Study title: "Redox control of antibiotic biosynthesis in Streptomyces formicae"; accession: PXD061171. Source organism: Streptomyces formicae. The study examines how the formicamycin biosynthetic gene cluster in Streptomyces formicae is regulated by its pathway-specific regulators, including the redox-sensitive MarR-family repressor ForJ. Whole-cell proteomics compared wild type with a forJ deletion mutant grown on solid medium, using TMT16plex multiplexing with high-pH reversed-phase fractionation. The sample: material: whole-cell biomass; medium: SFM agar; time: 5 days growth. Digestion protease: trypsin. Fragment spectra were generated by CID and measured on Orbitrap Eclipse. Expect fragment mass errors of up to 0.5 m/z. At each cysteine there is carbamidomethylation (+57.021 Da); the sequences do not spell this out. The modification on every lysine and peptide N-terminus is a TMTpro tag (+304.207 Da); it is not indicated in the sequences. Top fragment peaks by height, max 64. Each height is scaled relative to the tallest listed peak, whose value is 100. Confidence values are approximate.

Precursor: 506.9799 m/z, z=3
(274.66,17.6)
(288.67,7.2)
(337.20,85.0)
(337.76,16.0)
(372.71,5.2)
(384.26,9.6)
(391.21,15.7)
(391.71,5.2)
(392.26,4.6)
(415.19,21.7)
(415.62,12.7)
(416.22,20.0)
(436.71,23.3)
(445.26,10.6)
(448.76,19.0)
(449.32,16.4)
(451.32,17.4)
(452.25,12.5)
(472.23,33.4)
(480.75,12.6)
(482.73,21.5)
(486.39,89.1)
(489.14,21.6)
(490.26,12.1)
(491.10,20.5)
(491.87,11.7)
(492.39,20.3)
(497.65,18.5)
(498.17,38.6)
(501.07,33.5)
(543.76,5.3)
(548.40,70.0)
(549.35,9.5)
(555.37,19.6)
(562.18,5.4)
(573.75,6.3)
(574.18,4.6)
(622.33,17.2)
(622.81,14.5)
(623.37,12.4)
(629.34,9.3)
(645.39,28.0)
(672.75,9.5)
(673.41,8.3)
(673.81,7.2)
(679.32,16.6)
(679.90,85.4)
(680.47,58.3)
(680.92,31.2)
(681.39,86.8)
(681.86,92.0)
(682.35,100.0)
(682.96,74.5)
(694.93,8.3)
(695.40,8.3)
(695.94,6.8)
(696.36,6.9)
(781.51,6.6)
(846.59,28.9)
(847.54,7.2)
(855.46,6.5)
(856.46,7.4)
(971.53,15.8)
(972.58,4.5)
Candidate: RPDAQVPK
Estimated probability: 0.95
Modifications: only the fixed ones
Calculated mass: 1517.9175 Da
Matched intensity: 30%
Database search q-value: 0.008
Measured neutral mass: 1517.918 Da
Order not shown by the fragments: R1-D3
Annotated peaks: y(2) 2+ 274.66, b(3) 2+ 337.20, b(4) 2+ 372.71, b(5) 2+ 436.71, y(1) 451.32, b(6) 2+ 486.39, precursor-H2O 3+ 501.07, y(2) 548.40, y(2) M+1 549.35, y(3)-H2O 629.34, a(3) 645.39, b(3) 673.41, y(5) 846.59, y(5) M+1 847.54, b(5)-NH3 855.46, b(6) 971.53, b(6) M+1 972.58